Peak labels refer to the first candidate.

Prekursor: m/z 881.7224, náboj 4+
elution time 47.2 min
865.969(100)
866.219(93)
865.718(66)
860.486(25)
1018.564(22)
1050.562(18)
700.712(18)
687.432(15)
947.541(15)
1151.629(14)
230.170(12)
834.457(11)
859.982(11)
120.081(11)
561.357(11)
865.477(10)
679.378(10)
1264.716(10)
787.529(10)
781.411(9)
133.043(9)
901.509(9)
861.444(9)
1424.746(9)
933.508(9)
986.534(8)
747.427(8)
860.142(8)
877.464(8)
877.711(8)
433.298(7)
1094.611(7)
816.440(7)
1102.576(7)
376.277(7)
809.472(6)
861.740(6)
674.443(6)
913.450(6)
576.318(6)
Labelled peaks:
ion	m/z
Imm-F	120.081
Imm-C(cam)	133.043
whole tag	230.170
y_1+	376.277
y_2+	433.298
y_3+	561.357
y_4+	674.443
y_8++	687.432
y_14+++	700.712
b_4+	747.427
y_5+	787.529
y_10++	809.472
b_5-H2O+	816.440
b_5+	834.457
y_11++	859.982
parent-CH4SO++++	865.718
parent-CH4SO++++ iso1	865.969
parent-CH4SO++++ iso2	866.219
parent-NH3++++	877.464
parent-NH3++++ iso1	877.711
y_12-CH4SO++	901.509
y_12++	933.508
b_6+	947.541
y_14-CH4SO++	1018.564
y_14++	1050.562
b_7+	1094.611
b_8+	1151.629
b_9+	1264.716
b_10+	1424.746
Suggested sequence: [TMT6plex]-FIQESIFGLC[Carbamidomethyl]PHM[Oxidation]TEDNK[TMT6plex]DLIQGK[TMT6plex] (confident)
Molecular formula: C148[13C]12H254N35[15N]3O46S2
Mass error: +4.1 ppm
From protein: Protein disulfide-isomerase A3 (Pdia3, P11598)
Residues: 235-258
Protein's organism: Rattus norvegicus
Precursor neutral mass: 3522.860 Da

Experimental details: Material from Rattus norvegicus was analysed. Experimental condition: material: adenohypophysis; multiplexed conditions: negative control and GnRH (gonadorelin) treated. Cleaved with trypsin. The measurements used Q Exactive HF as the mass spectrometer and HCD for fragmentation.